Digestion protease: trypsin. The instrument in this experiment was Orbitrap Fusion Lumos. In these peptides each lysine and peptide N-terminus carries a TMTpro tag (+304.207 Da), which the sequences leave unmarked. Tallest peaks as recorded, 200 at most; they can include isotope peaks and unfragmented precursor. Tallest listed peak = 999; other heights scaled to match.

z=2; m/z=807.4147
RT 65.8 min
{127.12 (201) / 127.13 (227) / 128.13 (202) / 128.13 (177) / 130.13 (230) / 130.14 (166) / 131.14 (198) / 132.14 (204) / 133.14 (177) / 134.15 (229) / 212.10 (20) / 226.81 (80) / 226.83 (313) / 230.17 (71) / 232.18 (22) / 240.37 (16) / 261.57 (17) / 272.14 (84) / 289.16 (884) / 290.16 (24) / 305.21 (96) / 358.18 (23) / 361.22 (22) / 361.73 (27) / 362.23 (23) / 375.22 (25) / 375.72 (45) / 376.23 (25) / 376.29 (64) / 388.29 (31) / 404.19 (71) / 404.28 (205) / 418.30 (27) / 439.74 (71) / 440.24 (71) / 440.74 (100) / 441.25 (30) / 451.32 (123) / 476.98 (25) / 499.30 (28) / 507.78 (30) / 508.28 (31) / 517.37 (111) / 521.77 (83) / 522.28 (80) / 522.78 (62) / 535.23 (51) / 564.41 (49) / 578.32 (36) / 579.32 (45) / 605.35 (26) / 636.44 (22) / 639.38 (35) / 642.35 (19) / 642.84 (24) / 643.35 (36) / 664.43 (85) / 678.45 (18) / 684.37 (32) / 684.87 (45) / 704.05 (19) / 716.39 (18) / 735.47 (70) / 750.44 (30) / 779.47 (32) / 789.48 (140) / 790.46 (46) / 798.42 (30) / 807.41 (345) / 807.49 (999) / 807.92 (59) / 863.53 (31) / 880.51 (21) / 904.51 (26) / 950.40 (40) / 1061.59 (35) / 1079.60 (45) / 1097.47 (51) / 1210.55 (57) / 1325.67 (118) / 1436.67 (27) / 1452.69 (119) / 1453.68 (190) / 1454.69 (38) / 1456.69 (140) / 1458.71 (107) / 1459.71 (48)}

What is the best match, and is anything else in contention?
- VLFAQSEMN(+0.98)NR: 0.99

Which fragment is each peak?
{"127.12": "reporter ion", "127.13": "reporter ion", "128.13": "reporter ion", "128.13": "reporter ion", "130.13": "reporter ion", "130.14": "reporter ion", "131.14": "reporter ion", "132.14": "reporter ion", "133.14": "reporter ion", "134.15": "reporter ion", "272.14": "y2-NH3", "289.16": "y2", "290.16": "y2 M+1", "305.21": "cleaved tag", "376.29": "a1", "404.19": "y3", "404.28": "b1", "517.37": "b2", "535.23": "y4", "636.44": "a3", "664.43": "b3", "735.47": "b4", "798.42": "precursor-H2O++", "807.41": "precursor++", "807.92": "precursor++ M+1", "863.53": "b5", "950.40": "y8", "1061.59": "b7-H2O", "1079.60": "b7", "1097.47": "y9", "1210.55": "y10", "1325.67": "b9"}

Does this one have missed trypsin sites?
Missed sites: 0.